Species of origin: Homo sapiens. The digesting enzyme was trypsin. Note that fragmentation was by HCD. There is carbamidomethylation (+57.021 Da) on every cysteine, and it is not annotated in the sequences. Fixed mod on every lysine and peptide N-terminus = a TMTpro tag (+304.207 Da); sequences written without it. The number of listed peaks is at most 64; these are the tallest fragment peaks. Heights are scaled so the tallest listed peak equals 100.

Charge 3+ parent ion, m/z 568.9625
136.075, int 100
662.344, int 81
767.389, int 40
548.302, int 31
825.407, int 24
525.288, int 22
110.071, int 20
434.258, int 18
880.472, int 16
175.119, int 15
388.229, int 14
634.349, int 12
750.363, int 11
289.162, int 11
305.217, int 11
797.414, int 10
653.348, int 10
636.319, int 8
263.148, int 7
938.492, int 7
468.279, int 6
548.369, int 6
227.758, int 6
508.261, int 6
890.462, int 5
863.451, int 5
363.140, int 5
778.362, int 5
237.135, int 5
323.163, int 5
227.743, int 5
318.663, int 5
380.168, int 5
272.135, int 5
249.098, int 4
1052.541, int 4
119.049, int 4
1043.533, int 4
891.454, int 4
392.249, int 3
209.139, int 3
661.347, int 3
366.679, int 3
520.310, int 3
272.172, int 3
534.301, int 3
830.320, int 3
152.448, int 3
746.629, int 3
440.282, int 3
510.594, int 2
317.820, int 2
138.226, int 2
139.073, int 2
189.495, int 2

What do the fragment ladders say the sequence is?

Since the precursor at m/z 568.9625 has charge 3+, its neutral mass is 1703.866 Da.

y ions: C-terminus first, starting mass water plus a proton (19.018):
y1 175.119: +156.101 = R
y2 289.162: +114.043 = N
y3 388.229: +99.067 = V
y4 525.288: +137.059 = H
y5 653.348: +128.060 = Q
y6 767.389: +114.041 = N
y7 880.472: +113.083 = L/I
y8 1043.533: +163.061 = Y
From the final y ion to the full peptide (MH+): 661.34 = an unresolved gap

Reading the b ions from the N-terminus, with a proton (1.007) as the start:
b1 434.258: +433.251 = E with the terminal +304.21
b2 548.302: +114.044 = N
b3 662.344: +114.042 = N
b4 825.407: +163.063 = Y
b5 938.492: +113.085 = L/I
b6 1052.541: +114.049 = N

The peptide assignment is ENNYLNQHVNR, for which the calculated mass is 1703.866 Da. The mass differences alone cannot distinguish L from I.

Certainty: 99%
Marked peaks: y1+ = 175.119, y2+ = 289.162, y3+ = 388.229, y4+ = 525.288, y4++ = 263.148, y5+ = 653.348, y6+ = 767.389, y7+ = 880.472, y8+ = 1043.533, y10++ = 636.319, b1+ = 434.258, b2+ = 548.302, b3+ = 662.344, b4+ = 825.407, b5+ = 938.492, b6+ = 1052.541, y2-NH3+ = 272.135, y4-NH3+ = 508.261, y5-NH3++ = 318.663, y6-NH3+ = 750.363, y7-NH3+ = 863.451, a2+ = 520.310, a3+ = 634.349, a4+ = 797.414, internal-HV-CO = 209.139, internal-HV = 237.135, internal-NQH = 380.168, immonium H = 110.071, immonium Y = 136.075, cleaved tag = 305.217